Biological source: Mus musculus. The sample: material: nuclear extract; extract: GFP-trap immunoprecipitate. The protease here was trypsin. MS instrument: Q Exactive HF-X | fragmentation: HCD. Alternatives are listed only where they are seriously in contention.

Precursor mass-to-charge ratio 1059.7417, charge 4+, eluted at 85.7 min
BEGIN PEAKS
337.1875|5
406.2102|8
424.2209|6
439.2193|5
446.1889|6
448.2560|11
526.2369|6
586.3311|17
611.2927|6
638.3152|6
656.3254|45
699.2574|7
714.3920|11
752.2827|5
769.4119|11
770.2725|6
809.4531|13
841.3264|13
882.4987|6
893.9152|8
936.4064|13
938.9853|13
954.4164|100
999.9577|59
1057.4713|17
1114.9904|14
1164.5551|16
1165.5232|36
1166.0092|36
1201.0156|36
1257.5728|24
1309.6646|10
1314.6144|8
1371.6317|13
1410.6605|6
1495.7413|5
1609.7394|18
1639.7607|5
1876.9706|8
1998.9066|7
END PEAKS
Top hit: APGEQDGDALPLGSSVDILATDDPDFTQDDQQDTRIYEK
ID confidence: 90%
Mods: none; Chemical formula: C179H275N47O72; Mass error: +1.8 ppm; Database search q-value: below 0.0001; Source protein: DNA replication licensing factor MCM3 (Mcm3, P25206); Measured neutral mass: 4234.938 Da; Order not fixed by the main ion series: A1-A9, P11-L12, G13-V16, P24-D25, T27-Q28, D29-D33, T34-I36, Y37-K39
Fragment assignments:
y3: 439.2193
b8-H2O: 752.2827
y6: 809.4531
b9: 841.3264
y14 2+: 893.9152
b10-H2O: 936.4064
b10: 954.4164
y16 2+: 999.9577
y17 2+: 1057.4713
y18 2+: 1114.9904
b12: 1164.5551
y19 2+: 1165.5232
y20 2+: 1201.0156
y21 2+: 1257.5728
y23 2+: 1371.6317
y11: 1410.6605
b17: 1609.7394
y13: 1639.7607
y16: 1998.9066